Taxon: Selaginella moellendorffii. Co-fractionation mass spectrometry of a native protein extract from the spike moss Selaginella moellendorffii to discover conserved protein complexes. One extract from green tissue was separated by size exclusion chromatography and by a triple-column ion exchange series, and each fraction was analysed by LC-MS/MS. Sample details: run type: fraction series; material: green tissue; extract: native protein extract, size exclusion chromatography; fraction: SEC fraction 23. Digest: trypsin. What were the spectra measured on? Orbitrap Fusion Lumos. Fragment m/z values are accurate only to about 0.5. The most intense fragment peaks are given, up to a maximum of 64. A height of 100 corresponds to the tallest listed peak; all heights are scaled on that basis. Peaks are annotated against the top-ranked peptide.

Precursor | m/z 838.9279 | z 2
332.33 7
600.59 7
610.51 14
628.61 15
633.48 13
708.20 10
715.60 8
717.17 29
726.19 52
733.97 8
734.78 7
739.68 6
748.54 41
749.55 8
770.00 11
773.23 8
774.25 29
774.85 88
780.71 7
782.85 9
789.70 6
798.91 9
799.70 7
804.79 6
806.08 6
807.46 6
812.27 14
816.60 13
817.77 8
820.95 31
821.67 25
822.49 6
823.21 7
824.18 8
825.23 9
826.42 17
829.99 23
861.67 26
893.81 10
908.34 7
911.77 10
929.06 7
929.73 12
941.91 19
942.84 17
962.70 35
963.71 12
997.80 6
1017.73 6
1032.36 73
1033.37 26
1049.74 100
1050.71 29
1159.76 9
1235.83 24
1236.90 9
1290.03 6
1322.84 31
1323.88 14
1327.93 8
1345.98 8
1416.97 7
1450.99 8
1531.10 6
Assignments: y3+ 332.33 | a5+ 600.59 | b5-H2O+ 610.51 | b5+ 628.61 | y6+ 633.48 | b6+ 715.60 | y13-H2O++ 717.17 | y13++ 726.19 | y7+ 748.54 | y7+ isotope 749.55 | y14++ 782.85 | b7+ 816.60 | b7+ isotope 817.77 | prec-H2O++ 829.99 | y8+ 861.67 | b8-H2O+ 911.77 | b8+ 929.73 | y9+ 962.70 | y9+ isotope 963.71 | y10+ 1049.74 | y10+ isotope 1050.71 | b10+ 1159.76 | y11+ 1235.83 | y11+ isotope 1236.90 | y12+ 1322.84 | y12+ isotope 1323.88 | b12-H2O+ 1327.93 | b12+ 1345.98 | b13+ 1416.97 | y13+ 1450.99 | b14+ 1531.10
ID: LIQSWSTLDDSVANK (99%)
Elemental formula: C73H117N19O26 | Precursor mass error: -0.3 ppm | Matched intensity: 54% | Protein: 6-phosphogluconolactonase (SELMODRAFT_132594, D8T5U3) | Position in protein: 234-248 | Neutral mass: 1675.841 Da | Order not shown by the fragments: S11-V12